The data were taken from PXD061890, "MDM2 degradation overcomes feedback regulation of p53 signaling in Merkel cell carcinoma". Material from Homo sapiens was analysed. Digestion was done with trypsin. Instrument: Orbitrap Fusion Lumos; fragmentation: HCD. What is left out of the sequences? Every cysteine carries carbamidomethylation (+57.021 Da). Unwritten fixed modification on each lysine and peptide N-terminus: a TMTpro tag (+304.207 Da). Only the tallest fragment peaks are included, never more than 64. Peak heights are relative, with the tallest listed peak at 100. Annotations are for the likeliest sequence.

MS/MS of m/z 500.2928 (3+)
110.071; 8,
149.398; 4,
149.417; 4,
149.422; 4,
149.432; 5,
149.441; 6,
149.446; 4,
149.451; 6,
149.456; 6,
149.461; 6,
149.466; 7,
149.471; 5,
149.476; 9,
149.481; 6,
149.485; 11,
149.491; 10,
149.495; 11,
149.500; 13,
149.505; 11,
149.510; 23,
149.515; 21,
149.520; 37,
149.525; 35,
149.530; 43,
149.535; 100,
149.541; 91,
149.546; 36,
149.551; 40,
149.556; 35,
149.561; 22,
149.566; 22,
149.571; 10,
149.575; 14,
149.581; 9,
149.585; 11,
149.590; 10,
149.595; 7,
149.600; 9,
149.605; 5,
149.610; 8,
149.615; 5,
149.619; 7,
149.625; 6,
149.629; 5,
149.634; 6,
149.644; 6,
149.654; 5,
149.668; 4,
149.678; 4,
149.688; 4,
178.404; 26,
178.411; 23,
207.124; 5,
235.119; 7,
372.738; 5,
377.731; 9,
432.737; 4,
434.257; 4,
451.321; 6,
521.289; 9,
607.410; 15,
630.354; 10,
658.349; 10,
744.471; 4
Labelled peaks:
451.321,y1
607.410,y3
744.471,y4
372.738,y4 2+
434.257,b1
521.289,b2
658.349,b3
630.354,a3
110.071,imm(H)
Peptide: ESHPHGVK
Conf.: 0.90
Mods: only the fixed ones; Chemical formula: C54[13C]14H109N15[15N]4O18; Calculated monoisotopic mass: 1497.8549 Da; Precursor mass error: +1.1 ppm; Matched intensity: 8%; Backbone bonds with an ion: 6 of 7; Protein match: Small acidic protein (SMAP, O00193); Observed mass: 1497.857 Da; Order taken from the database: G6-V7